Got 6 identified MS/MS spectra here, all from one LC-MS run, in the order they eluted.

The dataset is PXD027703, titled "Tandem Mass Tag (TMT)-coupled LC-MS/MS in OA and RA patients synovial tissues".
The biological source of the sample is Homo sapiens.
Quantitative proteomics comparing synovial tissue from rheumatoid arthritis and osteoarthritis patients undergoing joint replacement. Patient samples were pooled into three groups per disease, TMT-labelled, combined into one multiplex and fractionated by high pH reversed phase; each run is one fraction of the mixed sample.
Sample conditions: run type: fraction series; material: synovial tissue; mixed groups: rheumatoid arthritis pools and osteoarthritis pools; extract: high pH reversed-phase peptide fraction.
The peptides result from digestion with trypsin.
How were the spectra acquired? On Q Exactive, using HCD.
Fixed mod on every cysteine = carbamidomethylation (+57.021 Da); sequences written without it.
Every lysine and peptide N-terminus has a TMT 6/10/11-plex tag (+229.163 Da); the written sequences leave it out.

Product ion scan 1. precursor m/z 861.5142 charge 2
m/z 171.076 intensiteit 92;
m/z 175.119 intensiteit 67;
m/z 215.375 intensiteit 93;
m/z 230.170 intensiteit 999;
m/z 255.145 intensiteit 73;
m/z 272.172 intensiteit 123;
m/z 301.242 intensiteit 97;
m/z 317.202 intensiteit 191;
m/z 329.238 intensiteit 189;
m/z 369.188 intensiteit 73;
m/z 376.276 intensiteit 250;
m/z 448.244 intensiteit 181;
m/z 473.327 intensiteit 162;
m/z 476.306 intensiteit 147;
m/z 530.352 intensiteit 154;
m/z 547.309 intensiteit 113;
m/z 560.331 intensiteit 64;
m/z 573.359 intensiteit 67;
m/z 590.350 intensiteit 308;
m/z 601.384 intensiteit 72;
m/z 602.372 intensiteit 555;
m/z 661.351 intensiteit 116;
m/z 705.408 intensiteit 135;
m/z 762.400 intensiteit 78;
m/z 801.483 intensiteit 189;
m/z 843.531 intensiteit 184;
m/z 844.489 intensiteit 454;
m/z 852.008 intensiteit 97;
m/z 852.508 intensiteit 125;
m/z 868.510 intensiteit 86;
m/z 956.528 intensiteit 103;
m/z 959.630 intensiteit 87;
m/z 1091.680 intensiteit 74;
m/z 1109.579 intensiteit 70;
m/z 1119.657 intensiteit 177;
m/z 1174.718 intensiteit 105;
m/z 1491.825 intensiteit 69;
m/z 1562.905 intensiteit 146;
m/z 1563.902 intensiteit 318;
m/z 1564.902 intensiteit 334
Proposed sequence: SMVNTKPEK with an M+1 precursor (almost certain)
Monoisotopic mass: 1720.0162 Da
Backbone bonds with an ion: 7 of 8
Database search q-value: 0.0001
Peak identities: 230.170 -> intact tag | 602.372 -> y3 | 376.276 -> y1 | 317.202 -> b1 | 448.244 -> b2 | 1119.657 -> b6 | 852.508 -> p-NH3(2+) | 661.351 -> b4 | 547.309 -> b3 | 1174.718 -> y6 | 852.008 -> p-H2O(2+) | 959.630 -> y4 | 762.400 -> b5 | 573.359 -> internal-NTK | 560.331 -> b6(2+)

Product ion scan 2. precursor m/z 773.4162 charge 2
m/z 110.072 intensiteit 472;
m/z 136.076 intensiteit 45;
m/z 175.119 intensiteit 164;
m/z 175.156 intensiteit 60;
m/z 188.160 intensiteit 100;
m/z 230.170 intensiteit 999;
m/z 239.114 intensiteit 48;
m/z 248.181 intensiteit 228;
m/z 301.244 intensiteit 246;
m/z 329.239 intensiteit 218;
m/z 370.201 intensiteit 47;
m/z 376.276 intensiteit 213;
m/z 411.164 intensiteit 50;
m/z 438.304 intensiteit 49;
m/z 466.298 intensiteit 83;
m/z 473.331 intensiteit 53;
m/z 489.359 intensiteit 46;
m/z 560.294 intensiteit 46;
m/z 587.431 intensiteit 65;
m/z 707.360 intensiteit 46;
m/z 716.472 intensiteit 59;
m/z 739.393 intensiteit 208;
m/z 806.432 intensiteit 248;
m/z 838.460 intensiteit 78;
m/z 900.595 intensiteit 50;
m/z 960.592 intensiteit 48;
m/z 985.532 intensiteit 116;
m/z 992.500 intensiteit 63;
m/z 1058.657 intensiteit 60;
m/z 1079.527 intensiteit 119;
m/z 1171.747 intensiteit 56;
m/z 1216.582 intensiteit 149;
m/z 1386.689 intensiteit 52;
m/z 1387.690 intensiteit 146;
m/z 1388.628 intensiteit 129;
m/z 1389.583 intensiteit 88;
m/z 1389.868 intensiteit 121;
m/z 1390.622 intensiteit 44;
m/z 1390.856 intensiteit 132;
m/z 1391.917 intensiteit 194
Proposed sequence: VHSADVFHTFR with an M+1 precursor (almost certain)
Monoisotopic mass: 1543.8099 Da
Backbone bonds with an ion: 7 of 10
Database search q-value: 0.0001
Peak identities: 230.170 -> intact tag | 110.072 -> Imm-H | 806.432 -> y6 | 301.244 -> a1 | 329.239 -> b1 | 739.393 -> b5 | 175.119 -> y1 | 1216.582 -> y10 | 1079.527 -> y9 | 985.532 -> b7 | 466.298 -> b2 | 838.460 -> b6 | 992.500 -> y8 | 411.164 -> internal-HSAD | 438.304 -> a2 | 239.114 -> internal-HT | 370.201 -> b5(2+) | 707.360 -> y5 | 560.294 -> y4

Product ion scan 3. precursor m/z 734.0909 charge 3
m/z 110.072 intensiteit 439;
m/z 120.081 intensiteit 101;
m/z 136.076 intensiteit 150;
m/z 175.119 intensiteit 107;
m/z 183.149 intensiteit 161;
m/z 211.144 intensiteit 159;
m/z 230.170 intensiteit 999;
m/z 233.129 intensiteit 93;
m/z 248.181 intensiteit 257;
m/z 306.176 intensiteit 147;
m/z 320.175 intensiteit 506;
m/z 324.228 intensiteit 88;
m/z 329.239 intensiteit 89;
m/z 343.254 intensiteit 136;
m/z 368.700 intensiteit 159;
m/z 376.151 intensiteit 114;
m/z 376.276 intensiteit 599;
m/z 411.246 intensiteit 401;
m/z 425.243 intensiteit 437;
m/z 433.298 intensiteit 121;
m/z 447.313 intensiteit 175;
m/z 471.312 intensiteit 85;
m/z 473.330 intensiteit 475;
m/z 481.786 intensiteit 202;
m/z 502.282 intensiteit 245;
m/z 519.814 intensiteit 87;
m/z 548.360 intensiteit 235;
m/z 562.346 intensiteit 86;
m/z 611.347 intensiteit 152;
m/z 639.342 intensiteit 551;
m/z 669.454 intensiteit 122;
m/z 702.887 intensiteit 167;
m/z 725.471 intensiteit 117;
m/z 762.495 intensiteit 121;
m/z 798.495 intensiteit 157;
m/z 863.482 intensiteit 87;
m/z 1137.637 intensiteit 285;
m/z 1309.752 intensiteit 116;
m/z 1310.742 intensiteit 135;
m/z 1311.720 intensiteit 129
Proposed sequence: GGGTHPLLVPYDTLTAK with an M+2 precursor (almost certain)
Monoisotopic mass: 2197.2512 Da
Backbone bonds with an ion: 10 of 16
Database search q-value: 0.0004
Peak identities: 230.170 -> intact tag | 376.276 -> y1 | 639.342 -> b5 | 320.175 -> b5(2+) | 110.072 -> Imm-H | 425.243 -> b7(2+) | 1137.637 -> y8 | 502.282 -> b4 | 548.360 -> y3 | 481.786 -> b8(2+) | 447.313 -> y2 | 183.149 -> internal-PL-CO | 211.144 -> internal-PL | 368.700 -> b6(2+) | 611.347 -> a5 | 136.076 -> Imm-Y | 762.495 -> y5 | 376.151 -> internal-PYD | 324.228 -> internal-PLL

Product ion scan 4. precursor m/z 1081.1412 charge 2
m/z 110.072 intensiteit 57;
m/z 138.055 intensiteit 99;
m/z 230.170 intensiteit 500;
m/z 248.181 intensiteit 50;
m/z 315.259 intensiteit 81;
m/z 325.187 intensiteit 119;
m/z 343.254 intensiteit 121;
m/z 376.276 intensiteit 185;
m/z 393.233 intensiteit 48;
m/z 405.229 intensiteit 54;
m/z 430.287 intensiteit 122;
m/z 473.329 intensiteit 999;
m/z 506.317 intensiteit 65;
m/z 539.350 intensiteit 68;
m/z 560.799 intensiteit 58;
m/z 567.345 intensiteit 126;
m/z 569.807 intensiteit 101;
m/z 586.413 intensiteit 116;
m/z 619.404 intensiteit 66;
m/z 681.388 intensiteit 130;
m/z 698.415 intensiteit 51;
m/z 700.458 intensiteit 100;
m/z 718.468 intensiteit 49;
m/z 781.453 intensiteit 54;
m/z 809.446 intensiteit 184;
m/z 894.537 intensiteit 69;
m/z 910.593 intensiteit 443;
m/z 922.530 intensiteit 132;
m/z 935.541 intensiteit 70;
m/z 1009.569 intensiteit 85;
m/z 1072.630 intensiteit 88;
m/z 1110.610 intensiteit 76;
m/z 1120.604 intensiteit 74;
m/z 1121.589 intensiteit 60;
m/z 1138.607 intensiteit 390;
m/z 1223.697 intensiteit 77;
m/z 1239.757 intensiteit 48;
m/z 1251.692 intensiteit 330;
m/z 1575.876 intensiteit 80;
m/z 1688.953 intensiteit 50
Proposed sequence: LSHNQLSEIPLNLPK (almost certain)
Monoisotopic mass: 2160.2672 Da
Precursor error: +0.3 ppm
Backbone bonds with an ion: 13 of 14
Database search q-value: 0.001
Cleavage: one end was not made by the enzyme
Peak identities: 473.329 -> y2 | 230.170 -> intact tag | 910.593 -> y6 | 1138.607 -> b8 | 1251.692 -> b9 | 376.276 -> y1 | 809.446 -> b5 | 922.530 -> b6 | 681.388 -> b4 | 567.345 -> b3 | 430.287 -> b2 | 343.254 -> b1 | 325.187 -> internal-PLN | 586.413 -> y3 | 569.807 -> b8(2+) | 700.458 -> y4 | 1072.630 -> p-NH3(2+) | 1009.569 -> b7 | 315.259 -> a1 | 1575.876 -> b12 | 1223.697 -> a9 | 1110.610 -> a8 | 1120.604 -> b8-H2O | 894.537 -> a6 | 539.350 -> a3 | 1121.589 -> b8-NH3 | 560.799 -> b8-H2O(2+) | 110.072 -> Imm-H | 781.453 -> a5 | 1688.953 -> b13 | 1239.757 -> y9

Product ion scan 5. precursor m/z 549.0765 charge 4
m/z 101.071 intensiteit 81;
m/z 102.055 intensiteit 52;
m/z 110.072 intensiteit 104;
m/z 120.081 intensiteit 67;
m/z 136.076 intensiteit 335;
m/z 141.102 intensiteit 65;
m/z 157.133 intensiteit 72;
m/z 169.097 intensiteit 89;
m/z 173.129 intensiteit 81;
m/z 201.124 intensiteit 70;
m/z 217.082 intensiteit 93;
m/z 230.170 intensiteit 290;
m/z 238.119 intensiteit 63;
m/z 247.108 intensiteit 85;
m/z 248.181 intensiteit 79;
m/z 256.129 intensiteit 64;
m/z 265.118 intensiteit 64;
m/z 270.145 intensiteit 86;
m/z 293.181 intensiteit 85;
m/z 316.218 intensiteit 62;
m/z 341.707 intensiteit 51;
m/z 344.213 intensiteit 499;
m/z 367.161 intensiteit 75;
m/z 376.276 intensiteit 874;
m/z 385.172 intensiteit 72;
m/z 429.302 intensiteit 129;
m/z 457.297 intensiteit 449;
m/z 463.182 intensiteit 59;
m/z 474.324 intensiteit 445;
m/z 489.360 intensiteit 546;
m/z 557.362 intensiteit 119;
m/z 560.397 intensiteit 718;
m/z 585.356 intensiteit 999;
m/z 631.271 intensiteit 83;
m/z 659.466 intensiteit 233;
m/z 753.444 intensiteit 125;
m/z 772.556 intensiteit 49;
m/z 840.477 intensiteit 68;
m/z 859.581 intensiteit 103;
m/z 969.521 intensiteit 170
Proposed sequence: NLQPASEYTVSLVAIK with an M+2 precursor (almost certain)
Monoisotopic mass: 2190.2666 Da
Backbone bonds with an ion: 12 of 15
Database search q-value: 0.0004
Peak identities: 585.356 -> b3 | 376.276 -> y1 | 560.397 -> y3 | 489.360 -> y2 | 344.213 -> b1 | 457.297 -> b2 | 136.076 -> Imm-Y | 230.170 -> intact tag | 659.466 -> y4 | 969.521 -> b7 | 429.302 -> a2 | 753.444 -> b5 | 557.362 -> a3 | 859.581 -> y6 | 217.082 -> internal-SE | 169.097 -> internal-PA | 247.108 -> internal-YT-H2O | 173.129 -> internal-TV-CO | 101.071 -> Imm-Q | 385.172 -> internal-PASE | 201.124 -> internal-TV | 840.477 -> b6 | 141.102 -> internal-PA-CO | 265.118 -> internal-YT | 256.129 -> internal-PAS | 238.119 -> internal-PAS-H2O | 316.218 -> a1 | 102.055 -> Imm-E | 772.556 -> y5

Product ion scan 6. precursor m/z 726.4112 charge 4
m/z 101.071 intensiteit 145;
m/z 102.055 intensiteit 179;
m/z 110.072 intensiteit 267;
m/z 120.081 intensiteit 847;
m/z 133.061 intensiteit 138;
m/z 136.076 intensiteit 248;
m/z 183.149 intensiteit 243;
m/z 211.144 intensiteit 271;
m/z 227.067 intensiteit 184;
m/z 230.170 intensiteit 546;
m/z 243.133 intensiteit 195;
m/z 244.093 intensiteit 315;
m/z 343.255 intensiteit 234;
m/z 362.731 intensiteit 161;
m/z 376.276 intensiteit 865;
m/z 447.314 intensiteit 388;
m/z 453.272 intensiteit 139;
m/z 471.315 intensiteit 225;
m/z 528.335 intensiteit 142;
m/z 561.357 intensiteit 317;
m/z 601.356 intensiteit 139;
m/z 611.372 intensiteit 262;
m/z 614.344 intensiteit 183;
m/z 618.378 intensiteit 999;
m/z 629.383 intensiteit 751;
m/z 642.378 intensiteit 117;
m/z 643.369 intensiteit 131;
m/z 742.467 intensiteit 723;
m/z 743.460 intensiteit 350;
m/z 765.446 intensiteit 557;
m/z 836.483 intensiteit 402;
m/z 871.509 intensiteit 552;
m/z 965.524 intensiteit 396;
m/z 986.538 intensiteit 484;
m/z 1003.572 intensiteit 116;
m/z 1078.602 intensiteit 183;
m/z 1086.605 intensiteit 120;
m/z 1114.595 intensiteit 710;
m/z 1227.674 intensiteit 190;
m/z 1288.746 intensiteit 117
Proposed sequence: IQGTLEDQIISANPLLEAFGNAK with an M+2 precursor (highly likely)
Monoisotopic mass: 2899.6061 Da
Backbone bonds with an ion: 18 of 22
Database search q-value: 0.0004
Peak identities: 618.378 -> y4 | 376.276 -> y1 | 120.081 -> Imm-F | 629.383 -> b4 | 742.467 -> b5 | 1114.595 -> b8 | 765.446 -> y5 | 871.509 -> b6 | 230.170 -> intact tag | 986.538 -> b7 | 836.483 -> y6 | 965.524 -> y7 | 447.314 -> y2 | 561.357 -> y3 | 244.093 -> internal-DQ | 211.144 -> internal-PL | 611.372 -> b4-H2O | 183.149 -> internal-PL-CO | 343.255 -> b1 | 471.315 -> b2 | 243.133 -> internal-LE | 1227.674 -> b9 | 1078.602 -> y8 | 102.055 -> Imm-E | 101.071 -> Imm-Q | 528.335 -> b3 | 453.272 -> internal-PLLE | 601.356 -> y4-NH3 | 1086.605 -> a8 | 1288.746 -> y10